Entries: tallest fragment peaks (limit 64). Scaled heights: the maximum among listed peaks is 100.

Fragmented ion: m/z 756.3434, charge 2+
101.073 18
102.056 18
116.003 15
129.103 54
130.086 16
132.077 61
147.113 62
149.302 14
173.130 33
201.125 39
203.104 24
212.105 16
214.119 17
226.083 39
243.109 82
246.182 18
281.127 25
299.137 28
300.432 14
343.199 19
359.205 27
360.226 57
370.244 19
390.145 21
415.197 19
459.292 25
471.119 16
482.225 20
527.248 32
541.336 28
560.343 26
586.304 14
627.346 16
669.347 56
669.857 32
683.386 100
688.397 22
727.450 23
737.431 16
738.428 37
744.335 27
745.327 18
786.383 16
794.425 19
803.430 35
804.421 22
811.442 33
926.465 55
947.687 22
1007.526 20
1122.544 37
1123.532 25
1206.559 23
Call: NQM[+15.9949]DGFDQTVNVK
Probability: 99%
Calculated mass: 1510.6722 Da | Intensity explained: 35% | Bonds covered: 10 of 12 | Protein match: 26S proteasome regulatory subunit 6B homolog (AXG93_3310s1180, A0A176W110) | Neutral mass: 1510.672 Da
Assigned peaks:
243.109	b2
147.113	y1
360.226	y3
129.103	y1-H2O
226.083	b2-NH3
1122.544	y10
803.430	y7
560.343	y5
459.292	y4
688.397	y6
390.145	b3
1007.526	y9
343.199	y3-NH3
101.073	immonium Q
246.182	y2
130.086	y1-NH3

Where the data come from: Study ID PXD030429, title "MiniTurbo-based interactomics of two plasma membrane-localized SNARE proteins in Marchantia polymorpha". This one is from Marchantia polymorpha. Proteins were digested with trypsin. The measurements used Q Exactive as the mass spectrometer and HCD for fragmentation.